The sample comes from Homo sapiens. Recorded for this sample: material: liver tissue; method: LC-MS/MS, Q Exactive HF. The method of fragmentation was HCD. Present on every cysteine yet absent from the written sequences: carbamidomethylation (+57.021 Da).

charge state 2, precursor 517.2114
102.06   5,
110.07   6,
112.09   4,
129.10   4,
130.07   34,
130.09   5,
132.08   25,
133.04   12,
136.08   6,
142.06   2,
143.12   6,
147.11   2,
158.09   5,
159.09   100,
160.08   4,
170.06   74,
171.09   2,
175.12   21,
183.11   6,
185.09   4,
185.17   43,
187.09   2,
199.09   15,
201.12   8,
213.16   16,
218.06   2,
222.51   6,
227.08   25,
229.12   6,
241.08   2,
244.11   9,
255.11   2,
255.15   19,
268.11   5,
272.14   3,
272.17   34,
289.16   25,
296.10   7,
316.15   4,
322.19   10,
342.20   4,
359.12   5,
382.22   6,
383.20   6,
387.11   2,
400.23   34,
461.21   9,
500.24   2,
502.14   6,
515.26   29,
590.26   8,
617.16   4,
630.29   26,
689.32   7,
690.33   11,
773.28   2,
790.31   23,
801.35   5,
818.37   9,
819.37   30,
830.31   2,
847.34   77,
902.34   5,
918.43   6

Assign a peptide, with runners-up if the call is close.
1) WGCDDQPR [very strong, 99%]

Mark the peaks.
112.09 is immonium R-NH3, 133.04 is immonium C(cam), 158.09 is y1-NH3, 159.09 is immonium W, 175.12 is y1, 218.06 is int(GC), 244.11 is b2, 255.15 is y2-NH3, 272.17 is y2, 382.22 is y3-H2O, 383.20 is y3-NH3, 400.23 is y3, 515.26 is y4, 630.29 is y5, 773.28 is y6-NH3, 790.31 is y6, 830.31 is y7-NH3, 847.34 is y7

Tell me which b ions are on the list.
b2.